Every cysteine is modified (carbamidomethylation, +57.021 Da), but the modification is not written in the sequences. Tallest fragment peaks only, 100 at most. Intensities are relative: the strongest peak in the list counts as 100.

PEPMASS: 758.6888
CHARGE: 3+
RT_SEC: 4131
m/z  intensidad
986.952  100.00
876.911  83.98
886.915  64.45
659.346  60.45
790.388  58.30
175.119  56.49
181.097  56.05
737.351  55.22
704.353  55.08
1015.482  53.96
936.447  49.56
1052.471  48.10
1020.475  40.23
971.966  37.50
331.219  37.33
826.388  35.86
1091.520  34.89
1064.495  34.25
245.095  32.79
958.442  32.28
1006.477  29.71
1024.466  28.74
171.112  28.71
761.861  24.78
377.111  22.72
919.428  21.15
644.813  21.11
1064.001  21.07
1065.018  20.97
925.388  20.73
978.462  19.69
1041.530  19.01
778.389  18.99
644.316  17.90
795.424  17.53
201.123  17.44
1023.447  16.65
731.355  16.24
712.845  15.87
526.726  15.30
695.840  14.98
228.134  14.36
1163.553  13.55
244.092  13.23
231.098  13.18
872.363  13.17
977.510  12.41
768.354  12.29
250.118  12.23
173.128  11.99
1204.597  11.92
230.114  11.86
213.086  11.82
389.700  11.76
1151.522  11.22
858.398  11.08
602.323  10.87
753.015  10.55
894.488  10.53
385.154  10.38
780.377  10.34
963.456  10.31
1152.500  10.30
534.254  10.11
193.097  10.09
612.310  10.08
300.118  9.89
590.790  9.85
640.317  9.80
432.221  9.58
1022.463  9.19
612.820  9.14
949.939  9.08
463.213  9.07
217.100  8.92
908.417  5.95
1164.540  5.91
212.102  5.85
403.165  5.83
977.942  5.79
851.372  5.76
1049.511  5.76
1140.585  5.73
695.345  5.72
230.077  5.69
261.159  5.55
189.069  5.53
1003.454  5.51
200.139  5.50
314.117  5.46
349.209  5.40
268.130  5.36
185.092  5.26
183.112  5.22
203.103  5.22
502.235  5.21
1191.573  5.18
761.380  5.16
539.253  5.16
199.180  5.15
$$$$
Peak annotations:
mz,ion
175.119,y1
331.219,y2
778.389,y6
389.700,y6++
590.790,y10++
640.317,y11++
704.353,y12++
761.861,y13++
826.388,y14++
876.911,y15++
958.442,y16++
986.952,y17++
1052.471,y18++
171.112,b2
1163.553,y10-NH3
695.345,y12-H2O++
695.840,y12-NH3++
949.939,y16-NH3++
977.942,y17-H2O++
753.015,precursor-NH3+++
Rank 1: GIMGYTEDQVVSTDFQGDRR, very strong
Mods: none; Intensity explained: 31%; Cleavages seen: 12 of 19; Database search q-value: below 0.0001; Order not shown by the fragments: G1-I2, V11-D14, F15-D18

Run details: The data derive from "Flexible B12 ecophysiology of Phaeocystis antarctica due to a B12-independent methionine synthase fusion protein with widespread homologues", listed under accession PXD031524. Sample: Phaeocystis antarctica. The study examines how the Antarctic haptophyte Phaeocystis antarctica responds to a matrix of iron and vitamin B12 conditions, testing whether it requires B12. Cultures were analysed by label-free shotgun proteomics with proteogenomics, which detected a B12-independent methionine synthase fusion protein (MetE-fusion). Tryptic digests of culture proteins; trap and C18 reverse-phase nano-LC (140 min gradient) on a Q Exactive Orbitrap, data-dependent top-10 MS2, label-free. Peptides were produced with trypsin as the protease. Spectrometer: Q Exactive.